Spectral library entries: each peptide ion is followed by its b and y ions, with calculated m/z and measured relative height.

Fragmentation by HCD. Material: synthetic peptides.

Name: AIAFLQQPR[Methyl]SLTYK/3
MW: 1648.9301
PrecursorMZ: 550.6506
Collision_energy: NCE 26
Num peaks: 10
185.128 140 b2
256.166 40 b3
310.176 10 y2
403.234 10 b4
503.788 10 y8^2
567.817 70 y9^2
624.359 170 y10^2
697.893 280 y11^2
733.412 999 y12^2
878.509 20 y7

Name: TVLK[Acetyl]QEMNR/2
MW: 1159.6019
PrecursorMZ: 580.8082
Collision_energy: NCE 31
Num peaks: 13
175.119 70 y1
201.123 480 b2
289.162 70 y2
314.207 50 b3
420.202 140 y3
424.208 150 y6^2
480.750 230 y7^2
484.313 30 b4
549.245 260 y4
677.304 819 y5
847.409 649 y6
960.493 999 y7
1059.562 10 y8

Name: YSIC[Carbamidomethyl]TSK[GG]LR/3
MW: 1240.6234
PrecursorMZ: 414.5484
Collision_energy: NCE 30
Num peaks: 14
175.119 360 y1
251.103 310 b2
265.674 20 y3^2
288.203 559 y2
309.190 30 y4^2
359.714 50 y5^2
364.187 30 b3
439.729 390 y6^2
524.217 30 b4
530.341 470 y3
539.787 20 y8^2
617.373 949 y4
718.421 859 y5
878.451 999 y6

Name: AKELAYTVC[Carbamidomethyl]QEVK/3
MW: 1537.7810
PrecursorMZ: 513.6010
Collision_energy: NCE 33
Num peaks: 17
147.113 200 y1
200.139 80 b2
246.181 130 y2
329.182 60 b3
332.160 70 y5^2
375.224 80 y3
381.694 20 y6^2
389.211 20 b7^2
442.266 110 b4
503.282 130 y4
513.303 340 b5
605.810 20 y10^2
663.313 999 y5
676.366 170 b6
762.381 370 y6
777.414 140 b7
863.429 200 y7

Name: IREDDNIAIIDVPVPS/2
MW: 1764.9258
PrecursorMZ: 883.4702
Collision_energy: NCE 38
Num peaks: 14
203.103 999 y2
270.192 10 b2
399.224 30 y4
464.230 50 b8^2
514.262 60 b4
629.289 150 b5
743.332 100 b6
856.416 70 b7
927.453 200 b8
1040.537 100 b9
1153.621 20 b10
1268.648 430 b11
1367.717 40 b12
1563.838 20 b14

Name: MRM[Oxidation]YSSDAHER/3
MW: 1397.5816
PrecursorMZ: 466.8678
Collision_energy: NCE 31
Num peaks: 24
175.119 330 y1
218.096 40 b3^2
221.114 719 y3^2
256.632 999 y4^2
288.149 110 b2
304.162 549 y2
314.146 220 y5^2
343.143 150 b5^2
357.662 200 y6^2
401.178 100 y7^2
435.184 190 b3
441.220 729 y3
444.173 40 b7^2
482.710 30 y8^2
512.258 649 y4
598.248 200 b4
627.284 450 y5
634.278 70 y10^2
685.280 130 b5
714.317 400 y6
772.312 60 b6
801.349 160 y7
887.339 280 b7
958.376 80 b8

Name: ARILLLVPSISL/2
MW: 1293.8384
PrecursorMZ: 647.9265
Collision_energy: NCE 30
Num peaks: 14
132.102 60 y1
219.134 330 y2
332.218 40 y3
340.745 10 b6^2
390.279 60 b7^2
516.303 370 y5
567.398 40 b5
582.379 20 b11^2
615.371 40 y6
680.482 250 b6
779.550 999 b7
963.635 160 b9
1076.719 190 b10
1163.751 20 b11

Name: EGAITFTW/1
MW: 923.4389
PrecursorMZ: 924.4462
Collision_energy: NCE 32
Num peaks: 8
187.071 130 b2
205.097 260 y1
258.108 829 b3
306.145 999 y2
371.193 160 b4
472.240 260 b5
619.309 110 b6
720.356 90 b7

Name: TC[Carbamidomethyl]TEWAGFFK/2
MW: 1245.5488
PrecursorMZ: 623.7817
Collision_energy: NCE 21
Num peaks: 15
147.113 80 y1
262.086 679 b2
294.181 130 y2
363.133 80 b3
492.176 90 b4
498.271 130 y4
573.258 210 y9^2
678.255 30 b5
749.292 30 b6
755.388 210 y6
884.430 220 y7
953.382 50 b8
985.478 999 y8
1100.451 50 b9
1145.508 20 y9

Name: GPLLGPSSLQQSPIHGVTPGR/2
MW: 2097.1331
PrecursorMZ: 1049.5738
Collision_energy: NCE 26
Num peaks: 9
329.193 666 y3
430.241 666 y4
586.331 666 y6
723.390 333 y7
830.942 666 y16^2
859.453 999 y17^2
915.995 666 y18^2
933.526 333 y9
1020.559 333 y10